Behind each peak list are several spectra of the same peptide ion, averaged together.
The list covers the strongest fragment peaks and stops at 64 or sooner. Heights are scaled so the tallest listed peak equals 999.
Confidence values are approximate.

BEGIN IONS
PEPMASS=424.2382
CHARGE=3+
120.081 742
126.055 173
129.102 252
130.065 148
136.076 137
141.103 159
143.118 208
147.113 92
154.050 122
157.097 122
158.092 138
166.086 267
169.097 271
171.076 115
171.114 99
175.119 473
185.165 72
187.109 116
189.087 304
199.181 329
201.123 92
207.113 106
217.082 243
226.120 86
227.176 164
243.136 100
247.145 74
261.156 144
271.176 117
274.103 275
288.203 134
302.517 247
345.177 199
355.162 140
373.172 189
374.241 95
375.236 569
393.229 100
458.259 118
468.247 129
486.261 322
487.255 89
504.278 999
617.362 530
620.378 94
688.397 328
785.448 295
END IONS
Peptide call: SEGVLPAIESLR (99%)
Modifications: none | Calculated monoisotopic mass: 1269.6929 Da | Backbone bonds with an ion: 10 of 11 | Protein match: Respiratory nitrate reductase 2 beta chain (narY, P19318) | Position in protein: 373-384 | Residues the ladder does not order: S1-E2
Ions assigned: 504.278: y4, 375.236: y3, 617.362: y5, 175.119: y1, 688.397: y6, 486.261: b5, 189.087: a2, 785.448: y7, 274.103: b3, 169.097: internal PA, 129.102: internal GV-CO, 217.082: b2, 345.177: a4, 373.172: b4, 141.103: internal PA-CO, 355.162: b4-H2O, 158.092: y1-NH3, 288.203: y2, 468.247: b5-H2O, 157.097: internal GV, 458.259: a5, 271.176: y2-NH3, 393.229: y7^2, 243.136: internal IE, 201.123: internal SL, 487.255: y4-NH3

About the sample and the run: Sample species: Escherichia coli. Dissociation method: HCD.